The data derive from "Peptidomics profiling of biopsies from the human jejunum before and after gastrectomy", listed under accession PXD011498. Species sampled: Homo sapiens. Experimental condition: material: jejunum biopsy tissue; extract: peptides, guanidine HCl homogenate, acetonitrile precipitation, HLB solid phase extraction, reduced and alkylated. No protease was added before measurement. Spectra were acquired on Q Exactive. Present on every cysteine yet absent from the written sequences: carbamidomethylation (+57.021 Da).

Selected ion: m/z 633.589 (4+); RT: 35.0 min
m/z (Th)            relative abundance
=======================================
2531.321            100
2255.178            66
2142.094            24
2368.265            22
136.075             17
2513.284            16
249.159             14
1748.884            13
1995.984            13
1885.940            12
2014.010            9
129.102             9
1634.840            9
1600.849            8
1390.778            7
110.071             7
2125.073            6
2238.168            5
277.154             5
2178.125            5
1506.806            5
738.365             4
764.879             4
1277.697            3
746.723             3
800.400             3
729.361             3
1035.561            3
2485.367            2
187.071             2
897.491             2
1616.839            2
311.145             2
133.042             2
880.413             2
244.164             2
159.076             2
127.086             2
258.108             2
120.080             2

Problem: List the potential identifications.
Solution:
1. YLIKQHNEDILEYKRRNGLE [high, 99%]

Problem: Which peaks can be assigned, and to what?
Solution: y8 at 1035.56; y10 at 1277.70; y11 at 1390.78; y13 at 1634.84; y14 at 1748.88; y15 at 1885.94; y16 at 2014.01; y17 at 2142.09; y18 at 2255.18; y19 at 2368.27; b2 at 277.15; b7 at 897.49; y13-H2O at 1616.84; y16-H2O at 1995.98; y17-NH3 at 2125.07; y18-NH3 at 2238.17; a2 at 249.16; precursor at 2531.32; Imm-H at 110.07; Imm-Y at 136.08